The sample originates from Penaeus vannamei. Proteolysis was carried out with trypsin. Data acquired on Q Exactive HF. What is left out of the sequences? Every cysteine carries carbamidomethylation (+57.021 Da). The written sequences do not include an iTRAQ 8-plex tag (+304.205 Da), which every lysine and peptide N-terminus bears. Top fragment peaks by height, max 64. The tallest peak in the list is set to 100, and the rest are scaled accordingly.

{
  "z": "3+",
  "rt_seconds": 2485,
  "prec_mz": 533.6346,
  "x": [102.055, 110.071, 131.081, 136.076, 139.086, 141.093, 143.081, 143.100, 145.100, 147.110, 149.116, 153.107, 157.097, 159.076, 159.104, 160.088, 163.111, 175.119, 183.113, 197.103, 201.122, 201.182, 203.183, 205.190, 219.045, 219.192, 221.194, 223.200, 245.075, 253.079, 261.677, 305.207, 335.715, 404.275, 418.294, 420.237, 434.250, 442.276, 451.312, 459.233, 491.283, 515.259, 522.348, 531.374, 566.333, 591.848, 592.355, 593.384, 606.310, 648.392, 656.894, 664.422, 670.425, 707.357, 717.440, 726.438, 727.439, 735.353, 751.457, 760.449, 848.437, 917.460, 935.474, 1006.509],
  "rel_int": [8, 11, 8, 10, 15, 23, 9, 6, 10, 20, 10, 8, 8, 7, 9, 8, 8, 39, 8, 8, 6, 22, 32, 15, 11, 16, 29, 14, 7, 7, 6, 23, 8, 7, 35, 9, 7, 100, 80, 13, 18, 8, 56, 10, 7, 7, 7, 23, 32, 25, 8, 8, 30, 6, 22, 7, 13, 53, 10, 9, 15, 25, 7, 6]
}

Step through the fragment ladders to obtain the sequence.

At charge 3+, a precursor m/z of 533.6346 gives a neutral mass of 1597.882 Da.

y fragments, read from the C-terminus, starting with one water and one proton (19.018):
y1 451.312: +432.294 = K(+304.21)
y2 522.348: +71.036 = A
y3 593.384: +71.036 = A
y4 664.422: +71.038 = A
y5 751.457: +87.035 = S
Subtract the last y ion from the whole peptide (MH+): 847.43 = a gap (residues unknown)

The b series goes from the N-terminus, and its starting value is a proton (1.007):
b1 491.283: +490.276 = W with the terminal +304.21
b2 606.310: +115.027 = D
b3 735.353: +129.043 = E
b4 848.437: +113.084 = L/I
b5 935.474: +87.037 = S
b6 1006.509: +71.035 = A
MH+ - H2O - last b ion: 574.37 = a gap (residues unknown)

Calculated mass 1597.893 Da; matched peptide WDELSAAAK. The mass differences alone cannot distinguish L from I.

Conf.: very high
Interpreted peaks: {"y1+": 451.312, "y2+": 522.348, "y2++": 261.677, "y3+": 593.384, "y4+": 664.422, "y5+": 751.457, "b1+": 491.283, "b2+": 606.310, "b3+": 735.353, "b4+": 848.437, "b5+": 935.474, "b6+": 1006.509, "b5-H2O+": 917.460, "a3+": 707.357, "E immonium": 102.055, "cleaved tag": 305.207}